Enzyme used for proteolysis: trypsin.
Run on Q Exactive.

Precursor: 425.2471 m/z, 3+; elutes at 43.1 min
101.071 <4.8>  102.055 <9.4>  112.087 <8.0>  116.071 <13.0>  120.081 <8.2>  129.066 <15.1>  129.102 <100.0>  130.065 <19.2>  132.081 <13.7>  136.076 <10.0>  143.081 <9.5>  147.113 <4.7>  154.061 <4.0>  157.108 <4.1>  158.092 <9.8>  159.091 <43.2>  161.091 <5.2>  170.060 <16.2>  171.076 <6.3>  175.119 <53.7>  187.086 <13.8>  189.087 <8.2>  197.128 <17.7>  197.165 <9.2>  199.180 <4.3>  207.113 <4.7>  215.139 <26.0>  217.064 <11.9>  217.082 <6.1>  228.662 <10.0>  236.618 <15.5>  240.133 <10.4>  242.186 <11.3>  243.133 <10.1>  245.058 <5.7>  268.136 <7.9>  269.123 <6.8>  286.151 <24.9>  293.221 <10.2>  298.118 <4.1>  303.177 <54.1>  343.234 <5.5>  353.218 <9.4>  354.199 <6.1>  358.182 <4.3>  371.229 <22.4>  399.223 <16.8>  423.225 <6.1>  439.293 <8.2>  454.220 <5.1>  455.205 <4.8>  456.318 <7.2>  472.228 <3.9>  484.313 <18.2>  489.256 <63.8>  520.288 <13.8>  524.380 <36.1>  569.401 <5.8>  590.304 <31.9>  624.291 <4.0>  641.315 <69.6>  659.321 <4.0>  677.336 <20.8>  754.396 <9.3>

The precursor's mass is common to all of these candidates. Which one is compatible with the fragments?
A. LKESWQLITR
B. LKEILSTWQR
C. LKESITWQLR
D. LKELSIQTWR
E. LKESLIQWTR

Choose B, LKEILSTWQR. b and y ion matches: 3 for A, 8 for B, 3 for C, 5 for D and 4 for E.

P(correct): 98%
Matched peaks: Imm-Q at 101.071 | Imm-E at 102.055 | Imm-R-NH3 at 112.087 | y1-H2O at 157.108 | y1-NH3 at 158.092 | Imm-W at 159.091 | y1 at 175.119 | y3-NH3++ at 236.618 | b2 at 242.186 | y2-NH3 at 286.151 | y2 at 303.177 | a3 at 343.234 | b3-H2O at 353.218 | b3-NH3 at 354.199 | b3 at 371.229 | a4 at 456.318 | y3-NH3 at 472.228 | b4 at 484.313 | y3 at 489.256 | y4 at 590.304 | y5-H2O at 659.321 | y5 at 677.336